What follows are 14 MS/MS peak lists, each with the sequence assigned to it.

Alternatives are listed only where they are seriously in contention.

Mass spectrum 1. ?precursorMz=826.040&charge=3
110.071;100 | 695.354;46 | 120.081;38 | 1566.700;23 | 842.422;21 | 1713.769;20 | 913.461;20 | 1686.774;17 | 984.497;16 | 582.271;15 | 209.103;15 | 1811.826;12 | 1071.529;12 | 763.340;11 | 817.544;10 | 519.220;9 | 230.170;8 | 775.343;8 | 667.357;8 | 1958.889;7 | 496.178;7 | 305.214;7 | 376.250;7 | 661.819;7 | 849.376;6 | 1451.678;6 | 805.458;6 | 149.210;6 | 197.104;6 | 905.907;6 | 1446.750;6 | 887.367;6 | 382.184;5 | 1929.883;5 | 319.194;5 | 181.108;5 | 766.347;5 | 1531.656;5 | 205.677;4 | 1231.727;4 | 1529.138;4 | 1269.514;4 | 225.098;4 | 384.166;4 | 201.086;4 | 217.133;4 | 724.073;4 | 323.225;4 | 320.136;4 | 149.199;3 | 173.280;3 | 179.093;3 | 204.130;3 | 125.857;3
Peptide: [+304.2071]-AC[+45.9877]GLFAASHNEDFPFHAEY
How sure: 0.90
Interpreted peaks:
m/z 519.220: y4
m/z 763.340: y6
m/z 376.250: b1
m/z 582.271: b3
m/z 695.354: b4
m/z 842.422: b5
m/z 913.461: b6
m/z 984.497: b7
m/z 1071.529: b8
m/z 661.819: b10^2
m/z 1451.678: b11
m/z 1566.700: b12
m/z 1713.769: b13
m/z 905.907: b14^2
m/z 775.343: b12-NH3^2
m/z 667.357: a4
m/z 181.108: int. HA-CO
m/z 197.104: int. SH-CO
m/z 201.086: int. AE
m/z 209.103: int. HA
m/z 225.098: int. SH
m/z 382.184: int. PFH
m/z 496.178: int. HNED
m/z 110.071: imm. H
m/z 120.081: imm. F
m/z 305.214: cleaved tag

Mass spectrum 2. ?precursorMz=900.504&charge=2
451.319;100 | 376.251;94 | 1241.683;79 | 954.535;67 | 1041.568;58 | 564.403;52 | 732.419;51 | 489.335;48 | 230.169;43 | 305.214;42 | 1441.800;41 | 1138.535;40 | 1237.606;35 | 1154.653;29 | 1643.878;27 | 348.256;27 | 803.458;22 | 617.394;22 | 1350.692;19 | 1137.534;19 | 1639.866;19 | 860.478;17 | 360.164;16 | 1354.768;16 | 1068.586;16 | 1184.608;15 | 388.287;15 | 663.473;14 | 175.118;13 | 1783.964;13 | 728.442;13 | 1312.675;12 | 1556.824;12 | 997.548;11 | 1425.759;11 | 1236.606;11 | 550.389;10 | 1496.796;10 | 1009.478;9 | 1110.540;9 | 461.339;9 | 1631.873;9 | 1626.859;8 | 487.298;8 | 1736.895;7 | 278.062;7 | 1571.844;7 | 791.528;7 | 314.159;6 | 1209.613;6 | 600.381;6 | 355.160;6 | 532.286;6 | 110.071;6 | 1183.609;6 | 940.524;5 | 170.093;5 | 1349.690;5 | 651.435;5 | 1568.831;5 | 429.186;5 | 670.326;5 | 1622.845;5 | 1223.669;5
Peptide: [+304.2071]-AIQDAGC[+45.9877]QVLK[+304.2071]
How sure: 0.90
Interpreted peaks:
m/z 451.319: y1
m/z 564.403: y2
m/z 663.473: y3
m/z 791.528: y4
m/z 940.524: y5
m/z 997.548: y6
m/z 1068.586: y7
m/z 1183.609: y8
m/z 376.251: b1
m/z 489.335: b2
m/z 617.394: b3
m/z 732.419: b4
m/z 803.458: b5
m/z 860.478: b6
m/z 1009.478: b7
m/z 1137.534: b8
m/z 1236.606: b9
m/z 1349.690: b10
m/z 348.256: a1
m/z 461.339: a2
m/z 278.062: int. C[+45.9877]Q
m/z 305.214: cleaved tag

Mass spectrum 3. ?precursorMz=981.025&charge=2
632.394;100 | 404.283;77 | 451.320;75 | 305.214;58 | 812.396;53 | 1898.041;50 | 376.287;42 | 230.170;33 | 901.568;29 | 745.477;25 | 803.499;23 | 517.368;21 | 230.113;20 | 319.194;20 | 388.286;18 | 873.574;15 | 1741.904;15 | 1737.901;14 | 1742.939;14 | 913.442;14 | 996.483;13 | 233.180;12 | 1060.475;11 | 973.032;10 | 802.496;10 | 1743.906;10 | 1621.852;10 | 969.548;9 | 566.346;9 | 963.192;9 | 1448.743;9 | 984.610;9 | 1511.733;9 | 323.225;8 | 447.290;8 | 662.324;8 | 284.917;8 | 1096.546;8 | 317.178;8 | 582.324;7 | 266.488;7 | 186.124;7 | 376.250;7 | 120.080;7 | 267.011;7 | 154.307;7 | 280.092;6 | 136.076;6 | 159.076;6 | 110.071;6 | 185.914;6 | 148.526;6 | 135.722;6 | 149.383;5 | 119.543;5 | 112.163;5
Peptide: [+304.2071]-VIDLGVM[+15.9949]TPC[+45.9877]DK[+304.2071]
How sure: 0.90
Interpreted peaks:
m/z 451.320: y1
m/z 566.346: y2
m/z 812.396: y4
m/z 913.442: y5
m/z 1060.475: y6
m/z 404.283: b1
m/z 517.368: b2
m/z 632.394: b3
m/z 745.477: b4
m/z 802.496: b5
m/z 901.568: b6
m/z 996.483: y6-CH4SO
m/z 984.610: b7-CH4SO
m/z 376.287: a1
m/z 873.574: a6
m/z 305.214: cleaved tag

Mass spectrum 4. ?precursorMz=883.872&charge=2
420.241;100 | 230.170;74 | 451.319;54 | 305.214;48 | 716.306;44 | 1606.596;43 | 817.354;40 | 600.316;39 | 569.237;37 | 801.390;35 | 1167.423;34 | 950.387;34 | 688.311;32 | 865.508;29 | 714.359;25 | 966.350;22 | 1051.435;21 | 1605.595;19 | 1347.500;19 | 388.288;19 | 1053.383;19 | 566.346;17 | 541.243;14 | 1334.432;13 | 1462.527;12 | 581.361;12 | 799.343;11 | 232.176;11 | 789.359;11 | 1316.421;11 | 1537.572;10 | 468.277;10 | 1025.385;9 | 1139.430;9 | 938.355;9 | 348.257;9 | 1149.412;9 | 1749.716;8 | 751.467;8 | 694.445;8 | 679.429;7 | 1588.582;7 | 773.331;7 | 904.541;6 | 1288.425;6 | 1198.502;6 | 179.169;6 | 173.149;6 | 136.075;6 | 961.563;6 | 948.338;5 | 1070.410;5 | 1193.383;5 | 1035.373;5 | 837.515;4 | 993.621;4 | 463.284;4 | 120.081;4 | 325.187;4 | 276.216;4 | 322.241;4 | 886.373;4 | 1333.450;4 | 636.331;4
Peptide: [+304.2071]-DC[+45.9877]FTC[+45.9877]SNC[+45.9877]K[+304.2071]
How sure: 0.90
Interpreted peaks:
m/z 451.319: y1
m/z 600.316: y2
m/z 714.359: y3
m/z 801.390: y4
m/z 950.387: y5
m/z 1051.435: y6
m/z 1198.502: y7
m/z 1347.500: y8
m/z 420.241: b1
m/z 569.237: b2
m/z 716.306: b3
m/z 817.354: b4
m/z 966.350: b5
m/z 1053.383: b6
m/z 1167.423: b7
m/z 1316.421: b8
m/z 799.343: b4-H2O
m/z 948.338: b5-H2O
m/z 1035.373: b6-H2O
m/z 1149.412: b7-H2O
m/z 541.243: a2
m/z 688.311: a3
m/z 789.359: a4
m/z 938.355: a5
m/z 1025.385: a6
m/z 1139.430: a7
m/z 1288.425: a8
m/z 120.081: imm. F
m/z 305.214: cleaved tag

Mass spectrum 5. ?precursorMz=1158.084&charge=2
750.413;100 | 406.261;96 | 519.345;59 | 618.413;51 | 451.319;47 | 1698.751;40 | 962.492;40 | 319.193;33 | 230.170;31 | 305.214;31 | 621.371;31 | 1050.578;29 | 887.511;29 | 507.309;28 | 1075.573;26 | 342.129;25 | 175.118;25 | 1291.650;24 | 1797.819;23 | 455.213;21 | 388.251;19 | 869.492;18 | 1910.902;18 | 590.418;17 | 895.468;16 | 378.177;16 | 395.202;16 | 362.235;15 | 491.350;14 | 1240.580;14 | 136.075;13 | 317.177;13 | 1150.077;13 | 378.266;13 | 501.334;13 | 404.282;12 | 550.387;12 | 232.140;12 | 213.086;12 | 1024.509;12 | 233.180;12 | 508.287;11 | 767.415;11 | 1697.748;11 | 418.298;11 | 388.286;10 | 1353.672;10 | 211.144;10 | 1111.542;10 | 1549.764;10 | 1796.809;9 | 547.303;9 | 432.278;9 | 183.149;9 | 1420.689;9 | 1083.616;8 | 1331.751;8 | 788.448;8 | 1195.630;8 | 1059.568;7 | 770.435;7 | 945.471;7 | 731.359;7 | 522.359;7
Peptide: [+304.2071]-TIVC[+45.9877]QESELPDELLYGR
How sure: 0.90
Interpreted peaks:
m/z 175.118: y1
m/z 232.140: y2
m/z 395.202: y3
m/z 508.287: y4
m/z 621.371: y5
m/z 750.413: y6
m/z 962.492: y8
m/z 1075.573: y9
m/z 1291.650: y11
m/z 1420.689: y12
m/z 1697.748: y14
m/z 1796.809: y15
m/z 406.261: b1
m/z 519.345: b2
m/z 618.413: b3
m/z 767.415: b4
m/z 895.468: b5
m/z 1024.509: b6
m/z 1111.542: b7
m/z 1240.580: b8
m/z 1353.672: b9
m/z 378.177: y3-NH3
m/z 945.471: y8-NH3
m/z 501.334: b2-H2O
m/z 378.266: a1
m/z 491.350: a2
m/z 590.418: a3
m/z 183.149: int. LP-CO
m/z 211.144: int. LP
m/z 213.086: int. PD
m/z 342.129: int. PDE
m/z 455.213: int. ELPD
m/z 731.359: int. PDELLY
m/z 136.075: imm. Y
m/z 305.214: cleaved tag

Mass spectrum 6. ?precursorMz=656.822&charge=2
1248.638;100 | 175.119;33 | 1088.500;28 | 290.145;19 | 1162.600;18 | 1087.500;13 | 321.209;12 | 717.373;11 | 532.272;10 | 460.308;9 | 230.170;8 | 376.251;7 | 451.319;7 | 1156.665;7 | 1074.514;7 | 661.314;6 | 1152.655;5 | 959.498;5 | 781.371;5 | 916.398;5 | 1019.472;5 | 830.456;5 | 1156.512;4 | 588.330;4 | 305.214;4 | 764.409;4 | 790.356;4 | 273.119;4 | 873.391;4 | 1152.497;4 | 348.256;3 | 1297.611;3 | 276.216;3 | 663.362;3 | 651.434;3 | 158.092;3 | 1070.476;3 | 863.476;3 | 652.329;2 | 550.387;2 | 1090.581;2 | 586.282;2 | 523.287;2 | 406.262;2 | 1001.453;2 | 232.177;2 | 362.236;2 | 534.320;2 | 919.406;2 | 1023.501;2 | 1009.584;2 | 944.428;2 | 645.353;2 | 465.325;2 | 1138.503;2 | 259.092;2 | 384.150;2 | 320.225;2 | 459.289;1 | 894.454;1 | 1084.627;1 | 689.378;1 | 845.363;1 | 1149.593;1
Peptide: [TMTpro]-AM[Oxidation]EELEDR
How sure: 0.99
Interpreted peaks:
m/z 175.119: y1
m/z 290.145: y2
m/z 532.272: y4
m/z 661.314: y5
m/z 790.356: y6
m/z 376.251: b1
m/z 523.287: b2
m/z 652.329: b3
m/z 781.371: b4
m/z 894.454: b5
m/z 1023.501: b6
m/z 158.092: y1-NH3
m/z 273.119: y2-NH3
m/z 873.391: y7-CH4SO
m/z 459.289: b2-CH4SO
m/z 588.330: b3-CH4SO
m/z 717.373: b4-CH4SO
m/z 830.456: b5-CH4SO
m/z 959.498: b6-CH4SO
m/z 348.256: a1
m/z 305.214: cleaved tag

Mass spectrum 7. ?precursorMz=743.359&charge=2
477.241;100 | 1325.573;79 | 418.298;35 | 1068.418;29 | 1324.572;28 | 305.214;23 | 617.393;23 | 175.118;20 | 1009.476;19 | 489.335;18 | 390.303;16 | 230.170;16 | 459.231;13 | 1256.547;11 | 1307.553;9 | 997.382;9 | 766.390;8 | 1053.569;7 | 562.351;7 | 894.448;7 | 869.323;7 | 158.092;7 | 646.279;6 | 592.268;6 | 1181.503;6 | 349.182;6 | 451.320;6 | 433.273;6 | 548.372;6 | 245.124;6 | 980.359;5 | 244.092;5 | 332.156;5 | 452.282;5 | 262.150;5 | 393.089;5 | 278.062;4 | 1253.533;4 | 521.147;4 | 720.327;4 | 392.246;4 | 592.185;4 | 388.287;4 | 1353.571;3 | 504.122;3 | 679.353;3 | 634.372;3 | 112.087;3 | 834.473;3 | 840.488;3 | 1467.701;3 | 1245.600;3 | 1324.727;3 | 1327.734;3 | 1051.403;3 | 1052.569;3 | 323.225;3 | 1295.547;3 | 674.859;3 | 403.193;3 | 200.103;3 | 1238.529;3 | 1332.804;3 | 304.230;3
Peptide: [+304.2071]-LAQC[+45.9877]QDQSSR
How sure: 0.90
Interpreted peaks:
m/z 175.118: y1
m/z 262.150: y2
m/z 349.182: y3
m/z 477.241: y4
m/z 592.268: y5
m/z 720.327: y6
m/z 869.323: y7
m/z 997.382: y8
m/z 1068.418: y9
m/z 418.298: b1
m/z 489.335: b2
m/z 617.393: b3
m/z 766.390: b4
m/z 894.448: b5
m/z 1009.476: b6
m/z 158.092: y1-NH3
m/z 245.124: y2-NH3
m/z 332.156: y3-NH3
m/z 459.231: y4-H2O
m/z 980.359: y8-NH3
m/z 390.303: a1
m/z 200.103: int. AQ
m/z 244.092: int. QD
m/z 278.062: int. QC[+45.9877]
m/z 393.089: int. C[+45.9877]QD
m/z 521.147: int. QC[+45.9877]QD
m/z 112.087: imm. R-NH3
m/z 305.214: cleaved tag

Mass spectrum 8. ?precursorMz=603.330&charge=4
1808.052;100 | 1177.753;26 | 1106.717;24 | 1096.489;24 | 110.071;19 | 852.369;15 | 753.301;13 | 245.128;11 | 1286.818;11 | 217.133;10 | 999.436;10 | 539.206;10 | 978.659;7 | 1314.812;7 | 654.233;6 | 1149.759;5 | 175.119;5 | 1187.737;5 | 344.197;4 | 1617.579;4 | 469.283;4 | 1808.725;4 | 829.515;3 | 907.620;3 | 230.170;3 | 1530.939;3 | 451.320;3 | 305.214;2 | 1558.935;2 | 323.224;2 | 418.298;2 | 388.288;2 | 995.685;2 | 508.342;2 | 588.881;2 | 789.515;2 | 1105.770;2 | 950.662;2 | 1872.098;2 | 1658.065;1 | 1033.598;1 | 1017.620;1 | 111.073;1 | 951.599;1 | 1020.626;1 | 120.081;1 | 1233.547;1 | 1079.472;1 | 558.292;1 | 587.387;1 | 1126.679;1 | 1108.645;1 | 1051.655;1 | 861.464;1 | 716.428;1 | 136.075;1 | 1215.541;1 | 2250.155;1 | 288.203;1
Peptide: [+304.2071]-K[+304.2071]LGAQAHPFVVDC[+45.9877]SQR
How sure: 0.90
Interpreted peaks:
m/z 175.119: y1
m/z 539.206: y4
m/z 654.233: y5
m/z 753.301: y6
m/z 852.369: y7
m/z 999.436: y8
m/z 1096.489: y9
m/z 1233.547: y10
m/z 907.620: b3
m/z 978.659: b4
m/z 1106.717: b5
m/z 1177.753: b6
m/z 1314.812: b7
m/z 1558.935: b9
m/z 1872.098: b12
m/z 1079.472: y9-NH3
m/z 1215.541: y10-H2O
m/z 950.662: a4
m/z 1149.759: a6
m/z 1286.818: a7
m/z 1530.939: a9
m/z 217.133: int. PF-CO
m/z 245.128: int. PF
m/z 344.197: int. PFV
m/z 558.292: int. PFVVD
m/z 110.071: imm. H
m/z 120.081: imm. F
m/z 305.214: cleaved tag
m/z 111.073: imm. H M+1

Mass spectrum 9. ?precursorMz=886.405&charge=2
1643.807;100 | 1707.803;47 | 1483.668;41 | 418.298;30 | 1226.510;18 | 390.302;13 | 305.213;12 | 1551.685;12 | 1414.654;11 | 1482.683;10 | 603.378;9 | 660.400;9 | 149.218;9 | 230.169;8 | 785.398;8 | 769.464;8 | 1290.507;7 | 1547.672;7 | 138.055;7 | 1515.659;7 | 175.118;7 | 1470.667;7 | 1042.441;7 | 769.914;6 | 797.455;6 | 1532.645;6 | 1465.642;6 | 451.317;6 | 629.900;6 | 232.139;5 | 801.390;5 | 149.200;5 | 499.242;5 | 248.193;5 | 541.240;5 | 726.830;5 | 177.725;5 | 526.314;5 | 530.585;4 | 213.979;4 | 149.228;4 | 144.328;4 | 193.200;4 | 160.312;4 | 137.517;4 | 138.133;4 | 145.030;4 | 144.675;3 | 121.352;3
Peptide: [+304.2071]-IGQGHC[+45.9877]VSGM[+15.9949]GM[+15.9949]GR
How sure: 0.90
Interpreted peaks:
m/z 175.118: y1
m/z 232.139: y2
m/z 418.298: b1
m/z 603.378: b3
m/z 660.400: b4
m/z 797.455: b5
m/z 1290.507: y13-CH4SO
m/z 390.302: a1
m/z 769.464: a5
m/z 305.213: cleaved tag

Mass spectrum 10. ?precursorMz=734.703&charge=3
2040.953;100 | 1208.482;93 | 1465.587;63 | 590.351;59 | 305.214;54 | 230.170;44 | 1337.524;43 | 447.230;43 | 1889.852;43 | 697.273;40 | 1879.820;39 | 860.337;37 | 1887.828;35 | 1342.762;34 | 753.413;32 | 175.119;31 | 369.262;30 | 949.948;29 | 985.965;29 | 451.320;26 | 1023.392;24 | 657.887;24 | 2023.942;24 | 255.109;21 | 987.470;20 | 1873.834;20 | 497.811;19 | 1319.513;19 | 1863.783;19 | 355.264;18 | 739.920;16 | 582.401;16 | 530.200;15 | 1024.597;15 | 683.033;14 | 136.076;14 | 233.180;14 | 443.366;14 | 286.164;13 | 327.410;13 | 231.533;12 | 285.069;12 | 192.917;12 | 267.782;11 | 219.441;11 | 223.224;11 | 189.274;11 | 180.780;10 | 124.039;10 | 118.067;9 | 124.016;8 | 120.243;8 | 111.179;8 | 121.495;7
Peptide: [+304.2071]-K[+304.2071]QEGQYYC[+45.9877]TASNR
How sure: 0.90
Interpreted peaks:
m/z 175.119: y1
m/z 447.230: y4
m/z 697.273: y6
m/z 860.337: y7
m/z 1023.392: y8
m/z 1208.482: y10
m/z 1337.524: y11
m/z 1465.587: y12
m/z 369.262: b1^2
m/z 497.811: b3^2
m/z 590.351: b5^2
m/z 1342.762: b6
m/z 753.413: b7^2
m/z 1319.513: y11-H2O
m/z 136.076: imm. Y
m/z 305.214: cleaved tag

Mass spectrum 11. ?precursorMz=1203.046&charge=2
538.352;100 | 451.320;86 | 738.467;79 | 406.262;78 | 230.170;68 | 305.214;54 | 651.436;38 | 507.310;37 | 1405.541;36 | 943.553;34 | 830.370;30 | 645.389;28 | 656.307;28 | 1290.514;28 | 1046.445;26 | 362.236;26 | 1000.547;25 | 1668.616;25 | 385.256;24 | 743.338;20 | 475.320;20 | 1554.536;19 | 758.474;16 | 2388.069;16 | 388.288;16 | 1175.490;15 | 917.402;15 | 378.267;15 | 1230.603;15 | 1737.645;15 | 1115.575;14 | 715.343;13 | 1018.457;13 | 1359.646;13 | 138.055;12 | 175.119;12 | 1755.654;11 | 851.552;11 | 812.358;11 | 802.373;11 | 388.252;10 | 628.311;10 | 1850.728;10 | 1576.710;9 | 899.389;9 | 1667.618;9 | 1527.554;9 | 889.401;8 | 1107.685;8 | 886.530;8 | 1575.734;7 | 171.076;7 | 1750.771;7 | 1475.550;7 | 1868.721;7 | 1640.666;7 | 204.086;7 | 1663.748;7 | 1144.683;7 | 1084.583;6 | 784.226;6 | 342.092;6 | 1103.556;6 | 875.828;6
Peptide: [+304.2071]-TTC[+45.9877]SSSEEDDC[+45.9877]ISLSK[+304.2071]
How sure: 0.90
Interpreted peaks:
m/z 451.320: y1
m/z 538.352: y2
m/z 651.436: y3
m/z 738.467: y4
m/z 851.552: y5
m/z 1000.547: y6
m/z 1115.575: y7
m/z 1230.603: y8
m/z 1359.646: y9
m/z 406.262: b1
m/z 507.310: b2
m/z 656.307: b3
m/z 743.338: b4
m/z 830.370: b5
m/z 917.402: b6
m/z 1046.445: b7
m/z 1175.490: b8
m/z 1290.514: b9
m/z 1405.541: b10
m/z 1554.536: b11
m/z 1667.618: b12
m/z 812.358: b5-H2O
m/z 899.389: b6-H2O
m/z 378.267: a1
m/z 628.311: a3
m/z 715.343: a4
m/z 802.373: a5
m/z 305.214: cleaved tag

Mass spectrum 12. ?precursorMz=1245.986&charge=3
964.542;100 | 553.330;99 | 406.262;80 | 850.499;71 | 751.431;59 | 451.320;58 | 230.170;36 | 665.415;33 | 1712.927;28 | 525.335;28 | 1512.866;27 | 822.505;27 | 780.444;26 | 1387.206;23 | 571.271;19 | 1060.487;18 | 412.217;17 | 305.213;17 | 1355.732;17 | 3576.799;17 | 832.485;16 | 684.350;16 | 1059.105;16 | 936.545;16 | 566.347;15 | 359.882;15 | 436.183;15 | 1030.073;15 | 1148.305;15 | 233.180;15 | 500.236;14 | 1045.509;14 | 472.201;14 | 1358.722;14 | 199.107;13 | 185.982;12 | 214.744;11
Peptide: [+304.2071]-TFPTVNPSTGEVIC[+45.9877]QVAEGNK[+304.2071]EDVDK[+304.2071]
How sure: 0.90
Interpreted peaks:
m/z 451.320: y1
m/z 566.347: y2
m/z 665.415: y3
m/z 780.444: y4
m/z 1712.927: y10
m/z 406.262: b1
m/z 553.330: b2
m/z 751.431: b4
m/z 850.499: b5
m/z 964.542: b6
m/z 832.485: b5-H2O
m/z 525.335: a2
m/z 822.505: a5
m/z 936.545: a6
m/z 199.107: int. PT
m/z 412.217: int. PTVN
m/z 472.201: int. PSTGE
m/z 571.271: int. PSTGEV
m/z 305.213: cleaved tag

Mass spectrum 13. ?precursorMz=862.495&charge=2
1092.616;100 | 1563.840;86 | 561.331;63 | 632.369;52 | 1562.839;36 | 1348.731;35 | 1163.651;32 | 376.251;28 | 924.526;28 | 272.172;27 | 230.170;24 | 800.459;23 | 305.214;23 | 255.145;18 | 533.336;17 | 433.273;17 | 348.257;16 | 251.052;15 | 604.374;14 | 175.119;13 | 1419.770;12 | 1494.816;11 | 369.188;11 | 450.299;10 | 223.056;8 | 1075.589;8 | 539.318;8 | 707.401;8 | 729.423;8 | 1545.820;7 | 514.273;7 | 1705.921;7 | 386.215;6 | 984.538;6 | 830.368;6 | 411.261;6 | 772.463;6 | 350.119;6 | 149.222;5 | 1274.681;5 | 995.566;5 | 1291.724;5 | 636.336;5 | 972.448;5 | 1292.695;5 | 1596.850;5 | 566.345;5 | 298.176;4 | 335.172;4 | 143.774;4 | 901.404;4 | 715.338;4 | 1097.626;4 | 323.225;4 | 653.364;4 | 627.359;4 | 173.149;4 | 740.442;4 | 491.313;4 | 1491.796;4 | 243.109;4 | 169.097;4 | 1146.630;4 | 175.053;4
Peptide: [TMTpro]-AGQAPAPSLLQNPR
How sure: 0.99
Interpreted peaks:
m/z 175.119: y1
m/z 272.172: y2
m/z 386.215: y3
m/z 514.273: y4
m/z 627.359: y5
m/z 740.442: y6
m/z 924.526: y8
m/z 995.566: y9
m/z 1092.616: y10
m/z 1163.651: y11
m/z 1348.731: y13
m/z 376.251: b1
m/z 433.273: b2
m/z 561.331: b3
m/z 632.369: b4
m/z 729.423: b5
m/z 800.459: b6
m/z 984.538: b8
m/z 1097.626: b9
m/z 255.145: y2-NH3
m/z 369.188: y3-NH3
m/z 1075.589: y10-NH3
m/z 1146.630: y11-NH3
m/z 1274.681: y12-NH3
m/z 348.257: a1
m/z 533.336: a3
m/z 604.374: a4
m/z 772.463: a6
m/z 169.097: int. AP
m/z 243.109: int. QN
m/z 298.176: int. PSL
m/z 411.261: int. PSLL
m/z 539.318: int. PSLLQ
m/z 653.364: int. PSLLQN
m/z 305.214: cleaved tag

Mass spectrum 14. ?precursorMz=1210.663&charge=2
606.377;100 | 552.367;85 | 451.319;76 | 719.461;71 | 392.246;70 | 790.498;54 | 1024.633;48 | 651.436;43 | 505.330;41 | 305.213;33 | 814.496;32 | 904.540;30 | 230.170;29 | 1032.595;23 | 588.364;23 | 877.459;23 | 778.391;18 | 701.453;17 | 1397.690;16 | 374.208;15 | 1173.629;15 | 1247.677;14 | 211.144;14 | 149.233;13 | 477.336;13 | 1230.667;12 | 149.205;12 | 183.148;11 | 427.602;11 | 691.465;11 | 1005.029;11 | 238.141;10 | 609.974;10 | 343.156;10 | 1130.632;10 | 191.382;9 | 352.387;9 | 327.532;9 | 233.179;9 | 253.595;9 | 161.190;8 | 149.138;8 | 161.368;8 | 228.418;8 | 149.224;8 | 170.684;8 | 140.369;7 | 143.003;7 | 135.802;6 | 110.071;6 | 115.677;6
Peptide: [+304.2071]-SITIANQTNC[+45.9877]PLYVTK[+304.2071]
How sure: 0.90
Interpreted peaks:
m/z 451.319: y1
m/z 552.367: y2
m/z 651.436: y3
m/z 814.496: y4
m/z 1024.633: y6
m/z 1173.629: y7
m/z 392.246: b1
m/z 505.330: b2
m/z 606.377: b3
m/z 719.461: b4
m/z 790.498: b5
m/z 904.540: b6
m/z 1032.595: b7
m/z 1247.677: b9
m/z 588.364: b3-H2O
m/z 701.453: b4-H2O
m/z 1230.667: b9-NH3
m/z 477.336: a2
m/z 691.465: a4
m/z 183.148: int. PL-CO
m/z 211.144: int. PL
m/z 374.208: int. PLY
m/z 305.213: cleaved tag

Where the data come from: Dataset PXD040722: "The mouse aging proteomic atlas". Material from Mus musculus was analysed. Proteolysis was carried out with trypsin. The spectra were recorded on Orbitrap Fusion Lumos.